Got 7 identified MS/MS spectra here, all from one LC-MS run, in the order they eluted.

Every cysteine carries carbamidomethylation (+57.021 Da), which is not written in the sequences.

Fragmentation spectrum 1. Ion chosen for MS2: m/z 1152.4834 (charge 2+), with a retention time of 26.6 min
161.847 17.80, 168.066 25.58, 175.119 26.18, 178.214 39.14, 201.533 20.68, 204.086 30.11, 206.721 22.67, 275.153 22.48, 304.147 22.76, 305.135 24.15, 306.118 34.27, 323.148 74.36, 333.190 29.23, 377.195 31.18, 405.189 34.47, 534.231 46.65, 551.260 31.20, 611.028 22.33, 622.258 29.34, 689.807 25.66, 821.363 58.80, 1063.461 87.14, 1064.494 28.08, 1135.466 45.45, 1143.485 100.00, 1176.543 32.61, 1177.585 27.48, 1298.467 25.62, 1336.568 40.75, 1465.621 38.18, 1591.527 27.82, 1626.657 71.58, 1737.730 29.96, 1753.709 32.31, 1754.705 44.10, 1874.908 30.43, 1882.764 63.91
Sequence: QGHVEQCECLGGQAQCEGTR
Conf.: high
Modified residues: only the fixed ones | Precursor mass error: +2.0 ppm | Backbone bonds with an ion: 11 of 19 | Measured neutral mass: 2302.952 Da
Assignments: {"1143.485": "precursor-H2O++", "1063.461": "y10", "323.148": "b3", "1882.764": "y16", "821.363": "y7", "534.231": "b5-NH3", "1754.705": "y15 M+1", "1336.568": "y12", "1465.621": "y13", "405.189": "b4-NH3", "306.118": "b3-NH3", "1176.543": "y11", "1753.709": "y15", "551.260": "b5", "622.258": "y5", "333.190": "y3", "175.119": "y1", "305.135": "b3-H2O"}

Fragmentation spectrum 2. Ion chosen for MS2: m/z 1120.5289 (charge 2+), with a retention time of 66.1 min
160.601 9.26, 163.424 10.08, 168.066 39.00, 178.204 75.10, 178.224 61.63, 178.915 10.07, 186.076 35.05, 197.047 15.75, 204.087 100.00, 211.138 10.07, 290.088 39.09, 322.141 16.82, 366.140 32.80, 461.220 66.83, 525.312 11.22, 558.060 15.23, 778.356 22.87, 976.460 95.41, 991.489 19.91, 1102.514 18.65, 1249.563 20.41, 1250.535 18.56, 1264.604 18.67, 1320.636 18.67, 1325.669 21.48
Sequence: GYTLADNGKACIPTGPYPCGK
Conf.: fairly high
Modified residues: only the fixed ones | Precursor mass error: +1.4 ppm | Backbone bonds with an ion: 5 of 20 | Measured neutral mass: 2239.043 Da
Assignments: {"976.460": "y9", "461.220": "y4", "778.356": "y7", "991.489": "b10", "1264.604": "b12", "322.141": "b3"}

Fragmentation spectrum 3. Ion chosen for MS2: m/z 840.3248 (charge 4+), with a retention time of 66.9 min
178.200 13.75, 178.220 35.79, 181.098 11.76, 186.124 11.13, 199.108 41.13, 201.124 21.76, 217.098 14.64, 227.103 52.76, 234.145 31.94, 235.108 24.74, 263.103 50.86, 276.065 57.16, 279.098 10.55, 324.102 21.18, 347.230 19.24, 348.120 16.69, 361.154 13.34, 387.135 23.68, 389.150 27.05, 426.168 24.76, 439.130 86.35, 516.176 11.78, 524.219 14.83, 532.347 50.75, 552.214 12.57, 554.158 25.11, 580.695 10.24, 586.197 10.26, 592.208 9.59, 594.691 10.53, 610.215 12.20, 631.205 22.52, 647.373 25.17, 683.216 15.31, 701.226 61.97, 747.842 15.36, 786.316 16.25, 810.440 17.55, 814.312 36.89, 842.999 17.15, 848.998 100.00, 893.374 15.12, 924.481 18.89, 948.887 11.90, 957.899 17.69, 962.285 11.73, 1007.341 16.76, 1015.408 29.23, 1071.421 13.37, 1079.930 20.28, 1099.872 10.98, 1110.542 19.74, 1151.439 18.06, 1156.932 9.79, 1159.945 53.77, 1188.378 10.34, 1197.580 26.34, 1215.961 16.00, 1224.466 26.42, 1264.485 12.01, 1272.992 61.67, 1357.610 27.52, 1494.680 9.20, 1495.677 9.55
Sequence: FDYCDIPECEDECMHCSGENYDGKISK
Conf.: high
Modified residues: only the fixed ones | Precursor mass error: +1.1 ppm | Backbone bonds with an ion: 21 of 26 | Measured neutral mass: 3357.270 Da
Assignments: {"848.998": "y21+++", "439.130": "int(DYC)", "701.226": "b5", "1272.992": "y21++", "276.065": "int(CD)", "1159.945": "y19++", "227.103": "int(PE)", "263.103": "b2", "532.347": "y5", "199.108": "int(PE-CO)", "814.312": "b6", "234.145": "y2", "1015.408": "y17++", "1357.610": "y12", "389.150": "int(CDI)", "1224.466": "y20++", "1197.580": "y11", "647.373": "y6", "554.158": "int(DYCD)", "426.168": "b3", "235.108": "a2", "387.135": "int(PEC)", "631.205": "int(PECED)", "201.124": "int(IS)", "324.102": "int(YC)", "1079.930": "y18++", "1110.542": "y10", "347.230": "y3", "924.481": "y8", "1151.439": "y19-NH3++", "957.899": "y16++", "810.440": "y7", "786.316": "a6", "1215.961": "y20-NH3++", "747.842": "y13++", "683.216": "b5-H2O", "893.374": "y15++", "1071.421": "y18-NH3++", "552.214": "int(YCDI)", "1264.485": "y21-NH3++", "948.887": "y16-H2O++", "516.176": "int(PECE)", "186.124": "int(GK)", "279.098": "int(DY)", "586.197": "b4", "1495.677": "y13 M+1", "1494.680": "y13"}

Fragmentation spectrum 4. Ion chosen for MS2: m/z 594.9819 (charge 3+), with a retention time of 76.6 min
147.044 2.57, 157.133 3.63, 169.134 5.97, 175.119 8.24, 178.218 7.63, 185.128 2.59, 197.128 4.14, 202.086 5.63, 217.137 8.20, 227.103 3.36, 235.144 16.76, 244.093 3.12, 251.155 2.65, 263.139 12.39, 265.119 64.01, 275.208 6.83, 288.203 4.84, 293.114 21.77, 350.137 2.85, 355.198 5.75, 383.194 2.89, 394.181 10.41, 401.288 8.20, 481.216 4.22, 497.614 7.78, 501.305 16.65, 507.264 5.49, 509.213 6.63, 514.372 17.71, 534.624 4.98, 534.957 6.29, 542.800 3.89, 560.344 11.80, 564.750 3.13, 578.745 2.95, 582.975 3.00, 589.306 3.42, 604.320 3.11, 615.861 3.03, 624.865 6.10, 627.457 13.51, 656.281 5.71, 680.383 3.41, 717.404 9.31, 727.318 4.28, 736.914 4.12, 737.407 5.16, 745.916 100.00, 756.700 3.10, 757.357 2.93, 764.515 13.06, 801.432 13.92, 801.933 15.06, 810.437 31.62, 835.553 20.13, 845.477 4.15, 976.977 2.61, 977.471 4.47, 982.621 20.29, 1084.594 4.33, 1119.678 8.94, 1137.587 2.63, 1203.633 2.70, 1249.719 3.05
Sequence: YEGGQEHFAHLLILR
Conf.: high
Modified residues: none | Precursor mass error: +1.4 ppm | Backbone bonds with an ion: 13 of 14 | Measured neutral mass: 1781.924 Da
Assignments: {"745.916": "y13++", "265.119": "a2", "810.437": "y14++", "293.114": "b2", "982.621": "y8", "835.553": "y7", "514.372": "y4", "801.933": "y14-H2O++ M+1", "801.432": "y14-H2O++", "627.457": "y5", "764.515": "y6", "560.344": "y9++", "717.404": "y12++", "1119.678": "y9", "175.119": "y1", "401.288": "y3", "497.614": "y13+++", "624.865": "y10++", "737.407": "y13-NH3++", "288.203": "y2", "736.914": "y13-H2O++", "589.306": "precursor-NH3+++", "680.383": "y11-NH3++", "244.093": "int(EGG)", "615.861": "y10-H2O++", "578.745": "b10++", "350.137": "b3"}
Probably mixed in: YVMLPVADQYNCIKHYEGSTVPEKK, 5+, precursor 594.70. Ions: b2 263.139, y2 275.208, b3 394.181, y4 501.305, b4 507.264, b5 604.320, y8 845.477, y10 1137.587

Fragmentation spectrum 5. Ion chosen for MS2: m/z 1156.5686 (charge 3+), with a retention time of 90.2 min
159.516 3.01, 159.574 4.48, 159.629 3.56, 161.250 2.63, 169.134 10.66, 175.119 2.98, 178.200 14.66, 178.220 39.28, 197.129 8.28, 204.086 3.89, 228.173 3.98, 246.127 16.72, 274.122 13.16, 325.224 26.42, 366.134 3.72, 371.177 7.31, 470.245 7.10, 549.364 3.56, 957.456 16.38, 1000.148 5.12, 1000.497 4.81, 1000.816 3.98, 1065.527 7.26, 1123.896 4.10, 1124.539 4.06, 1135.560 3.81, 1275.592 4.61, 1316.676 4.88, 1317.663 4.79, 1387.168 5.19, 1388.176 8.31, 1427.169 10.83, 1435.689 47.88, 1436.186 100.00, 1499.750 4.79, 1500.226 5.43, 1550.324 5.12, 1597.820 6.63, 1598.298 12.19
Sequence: CLPVKPPENGKIMSGAMEPDREYYFGQVVR
Conf.: fairly high
Modified residues: only the fixed ones | Precursor mass error: +0.1 ppm | Backbone bonds with an ion: 8 of 29 | Measured neutral mass: 3466.684 Da
Assignments: {"1436.186": "y25++ M+1", "1435.689": "y25++", "325.224": "int(PVK)", "246.127": "a2", "274.122": "b2", "1427.169": "y25-NH3++", "371.177": "b3", "470.245": "b4", "1597.820": "y28++", "1387.168": "y24++", "1316.676": "y10", "1499.750": "y26++", "1124.539": "y19++", "175.119": "y1"}

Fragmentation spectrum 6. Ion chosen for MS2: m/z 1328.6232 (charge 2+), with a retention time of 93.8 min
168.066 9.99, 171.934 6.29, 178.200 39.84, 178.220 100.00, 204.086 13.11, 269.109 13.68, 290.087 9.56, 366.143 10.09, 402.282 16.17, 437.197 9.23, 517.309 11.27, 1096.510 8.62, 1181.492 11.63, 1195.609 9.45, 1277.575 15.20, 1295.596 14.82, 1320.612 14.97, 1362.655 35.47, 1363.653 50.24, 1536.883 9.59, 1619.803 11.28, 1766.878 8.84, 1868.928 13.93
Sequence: MHSVNGYTFGSLPGLSMCAEDRVK
Conf.: fairly high
Modified residues: only the fixed ones | Precursor mass error: +2.8 ppm | Backbone bonds with an ion: 7 of 23 | Measured neutral mass: 2655.232 Da
Assignments: {"1363.653": "y12 M+1", "1362.655": "y12", "402.282": "y3", "1277.575": "b12-NH3", "269.109": "b2", "1181.492": "b11", "1619.803": "y15", "517.309": "y4", "437.197": "b4-H2O", "1766.878": "y16"}

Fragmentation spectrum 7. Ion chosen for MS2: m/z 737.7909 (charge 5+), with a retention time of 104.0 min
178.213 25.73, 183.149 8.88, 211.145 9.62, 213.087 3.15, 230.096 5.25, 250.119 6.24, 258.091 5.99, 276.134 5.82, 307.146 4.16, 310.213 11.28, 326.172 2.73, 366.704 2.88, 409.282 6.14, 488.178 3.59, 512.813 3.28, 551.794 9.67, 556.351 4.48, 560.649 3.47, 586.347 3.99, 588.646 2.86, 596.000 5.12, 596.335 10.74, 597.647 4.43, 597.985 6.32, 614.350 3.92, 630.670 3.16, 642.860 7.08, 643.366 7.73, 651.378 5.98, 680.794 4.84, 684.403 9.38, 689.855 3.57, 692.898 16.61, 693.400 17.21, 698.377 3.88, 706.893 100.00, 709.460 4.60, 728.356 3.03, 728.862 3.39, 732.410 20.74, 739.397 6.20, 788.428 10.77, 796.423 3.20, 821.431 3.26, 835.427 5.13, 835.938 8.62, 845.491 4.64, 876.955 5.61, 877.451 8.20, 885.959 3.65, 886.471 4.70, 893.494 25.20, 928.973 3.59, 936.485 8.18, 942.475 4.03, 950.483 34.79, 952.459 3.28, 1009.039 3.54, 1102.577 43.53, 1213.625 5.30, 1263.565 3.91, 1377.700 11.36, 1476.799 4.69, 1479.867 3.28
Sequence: VRSVLRPSQFGGQPCTEPLVVFQPCIPSKLCK
Conf.: fairly high
Modified residues: only the fixed ones | Precursor mass error: +2.1 ppm | Backbone bonds with an ion: 13 of 31 | Measured neutral mass: 3683.918 Da
Assignments: {"706.893": "b13++", "1102.577": "y9", "950.483": "b17++", "893.494": "y15++", "732.410": "y6", "1377.700": "y11", "310.213": "int(PLV)", "788.428": "y13++", "596.335": "y15+++ M+1", "551.794": "y9++", "211.145": "int(PL)", "183.149": "int(PL-CO)", "877.451": "b16-NH3++", "643.366": "b12++ M+1", "642.860": "b12++", "409.282": "int(PLVV)", "258.091": "int(PC)", "276.134": "int(QF)", "876.955": "b16-H2O++", "1213.625": "y10-NH3", "230.096": "int(PC-CO)", "835.427": "b15++", "596.000": "y15+++", "1476.799": "y12", "845.491": "y7", "556.351": "int(PLVVF)", "307.146": "y2", "614.350": "b11++", "698.377": "b13-NH3++", "885.959": "b16++", "366.704": "y6++"}

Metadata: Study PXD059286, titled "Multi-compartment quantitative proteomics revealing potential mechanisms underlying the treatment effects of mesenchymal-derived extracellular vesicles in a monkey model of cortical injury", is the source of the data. The sample under study is from Macaca mulatta. Sample details: material: depleted plasma; health: cortical injury of primary motor cortex; time: 14 days after injury (before second infusion). Enzyme used for proteolysis: trypsin. MS/MS on Orbitrap Fusion Lumos, fragmentation by HCD.